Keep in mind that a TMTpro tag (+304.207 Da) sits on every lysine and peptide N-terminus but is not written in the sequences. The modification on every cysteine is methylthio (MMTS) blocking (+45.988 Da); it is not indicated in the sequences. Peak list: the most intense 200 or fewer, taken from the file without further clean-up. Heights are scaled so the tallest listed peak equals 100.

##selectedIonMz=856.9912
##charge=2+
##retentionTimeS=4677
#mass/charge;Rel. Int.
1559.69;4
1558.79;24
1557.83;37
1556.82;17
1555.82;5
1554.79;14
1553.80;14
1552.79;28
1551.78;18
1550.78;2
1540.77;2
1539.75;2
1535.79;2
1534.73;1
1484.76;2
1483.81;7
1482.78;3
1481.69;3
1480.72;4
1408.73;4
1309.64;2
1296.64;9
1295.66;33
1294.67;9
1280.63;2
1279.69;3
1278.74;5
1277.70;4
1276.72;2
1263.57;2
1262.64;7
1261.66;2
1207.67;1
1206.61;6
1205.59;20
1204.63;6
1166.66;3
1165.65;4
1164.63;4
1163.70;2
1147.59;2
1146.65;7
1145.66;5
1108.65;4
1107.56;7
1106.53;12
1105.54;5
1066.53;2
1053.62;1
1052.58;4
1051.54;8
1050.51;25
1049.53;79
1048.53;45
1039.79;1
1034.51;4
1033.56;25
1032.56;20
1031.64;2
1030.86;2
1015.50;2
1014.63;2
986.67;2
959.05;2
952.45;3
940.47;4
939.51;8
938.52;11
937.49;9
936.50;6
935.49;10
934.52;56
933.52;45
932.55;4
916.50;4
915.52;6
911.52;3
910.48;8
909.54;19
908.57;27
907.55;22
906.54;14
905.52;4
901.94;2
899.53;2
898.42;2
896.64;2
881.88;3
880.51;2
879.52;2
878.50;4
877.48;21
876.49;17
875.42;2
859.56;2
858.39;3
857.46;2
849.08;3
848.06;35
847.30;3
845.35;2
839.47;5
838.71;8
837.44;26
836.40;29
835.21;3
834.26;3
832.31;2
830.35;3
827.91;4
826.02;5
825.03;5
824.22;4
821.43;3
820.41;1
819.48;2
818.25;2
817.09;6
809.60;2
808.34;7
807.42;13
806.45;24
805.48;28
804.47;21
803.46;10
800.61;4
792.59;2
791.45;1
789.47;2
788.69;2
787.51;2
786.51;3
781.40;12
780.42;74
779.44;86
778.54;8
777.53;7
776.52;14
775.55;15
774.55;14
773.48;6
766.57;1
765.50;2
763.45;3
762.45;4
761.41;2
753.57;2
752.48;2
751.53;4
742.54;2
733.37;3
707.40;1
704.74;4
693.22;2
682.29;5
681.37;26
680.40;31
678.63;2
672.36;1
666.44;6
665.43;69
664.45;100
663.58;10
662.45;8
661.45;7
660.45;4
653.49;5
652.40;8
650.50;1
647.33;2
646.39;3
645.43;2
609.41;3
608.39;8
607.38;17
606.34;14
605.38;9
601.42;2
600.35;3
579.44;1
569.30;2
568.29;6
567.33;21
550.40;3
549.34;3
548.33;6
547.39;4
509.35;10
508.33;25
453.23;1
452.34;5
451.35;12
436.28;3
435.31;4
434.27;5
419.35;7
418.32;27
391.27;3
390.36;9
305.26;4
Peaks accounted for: 390.36 is a(1), 418.32 is b(1), 419.35 is b(1) M+1, 434.27 is y(1)-NH3, 451.35 is y(1), 508.33 is y(2), 509.35 is y(2) M+1, 567.33 is b(2), 568.29 is b(2) M+1, 652.40 is y(4) or a(3), 662.45 is b(3)-H2O, 680.40 is b(3), 751.53 is a(4), 761.41 is b(4)-H2O, 779.44 is b(4), 780.42 is y(5), 781.40 is y(5) M+1, 836.40 is b(5), 848.06 is precursor-H2O^2, 877.48 is y(6), 878.50 is y(6) M+1, 915.52 is b(6)-H2O, 933.52 is b(6), 934.52 is y(7), 935.49 is y(7) M+1, 1033.56 is y(8), 1034.51 is y(8) M+1, 1146.65 is y(9), 1147.59 is y(9) M+1, 1205.59 is b(9), 1206.61 is b(9) M+1, 1262.64 is b(10), 1263.57 is b(10) M+1, 1277.70 is y(10)-H2O, 1295.66 is y(10), 1296.64 is y(10) M+1
Proposed sequence: ICLVGPQGSGK
Reliability: 99%
Mods: only the fixed ones
Elemental formula: C62[13C]14H131N15[15N]4O20S2
Monoisotopic mass: 1711.9610 Da
Share of listed intensity explained: 34%
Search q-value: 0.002
From protein: Adenylate kinase 9 (AK9, Q5TCS8)
Protein positions: 994-1004
Order taken from the database: Q7-S9

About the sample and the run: Sample source (organism): Homo sapiens. The study used BioID proximity labelling to identify proteins near the receptor tyrosine kinase ALK in neuroblastoma cells. Cells expressing inducible ALK-BirA* fusions were stimulated with ALKAL ligands with or without the ALK inhibitor lorlatinib. Biotinylated proteins were pulled down and quantified by TMT multiplexing. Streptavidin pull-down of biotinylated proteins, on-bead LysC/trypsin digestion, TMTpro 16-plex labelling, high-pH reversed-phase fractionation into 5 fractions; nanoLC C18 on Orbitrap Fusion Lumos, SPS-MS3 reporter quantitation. Enzyme used for proteolysis: trypsin. Acquisition: CID on Orbitrap Fusion Lumos. MS2 resolution: low (0.5 m/z tolerance).